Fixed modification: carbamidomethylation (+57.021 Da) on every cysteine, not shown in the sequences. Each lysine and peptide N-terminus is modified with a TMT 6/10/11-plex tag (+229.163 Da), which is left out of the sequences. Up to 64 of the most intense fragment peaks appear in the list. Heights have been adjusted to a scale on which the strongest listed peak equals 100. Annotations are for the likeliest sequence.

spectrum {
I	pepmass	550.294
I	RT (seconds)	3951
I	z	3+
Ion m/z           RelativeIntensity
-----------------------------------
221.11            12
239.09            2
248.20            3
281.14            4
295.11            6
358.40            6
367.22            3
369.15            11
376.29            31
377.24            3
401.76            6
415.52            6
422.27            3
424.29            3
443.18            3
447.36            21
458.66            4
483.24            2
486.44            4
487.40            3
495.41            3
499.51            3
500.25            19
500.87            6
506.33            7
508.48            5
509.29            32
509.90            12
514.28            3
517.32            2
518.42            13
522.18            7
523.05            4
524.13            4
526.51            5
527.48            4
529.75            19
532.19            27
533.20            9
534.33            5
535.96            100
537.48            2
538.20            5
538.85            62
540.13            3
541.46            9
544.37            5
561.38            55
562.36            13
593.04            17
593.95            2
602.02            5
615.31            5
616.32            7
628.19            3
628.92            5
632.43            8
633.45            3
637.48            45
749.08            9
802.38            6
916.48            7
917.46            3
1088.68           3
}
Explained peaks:
535.96,b7-H2O++
561.38,y3
637.48,b9++
509.29,b6++
376.29,y1
447.36,y2
500.25,b6-H2O++
593.04,b8-H2O++
562.36,y3 iso1
632.43,y4
616.32,b3
916.48,b5
802.38,b4
367.22,y5++
377.24,y1 iso1
633.45,y4 iso1
1088.68,b7
424.29,y6++
917.46,b5 iso1
517.32,y7++
Best candidate: EQEWNTANAK, probability 99%
Modifications: only the fixed ones
Formula: C66[13C]8H115N17[15N]2O23
Share of listed intensity explained: 54%
Protein's organism: Mus musculus

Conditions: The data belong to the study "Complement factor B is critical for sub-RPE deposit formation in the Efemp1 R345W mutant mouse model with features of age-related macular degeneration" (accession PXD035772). The sample material stems from Mus musculus. Protease for the digest: trypsin. Instrument: Orbitrap Fusion Lumos; fragmentation: CID. Low-resolution MS/MS; allow 0.5 m/z on fragment masses.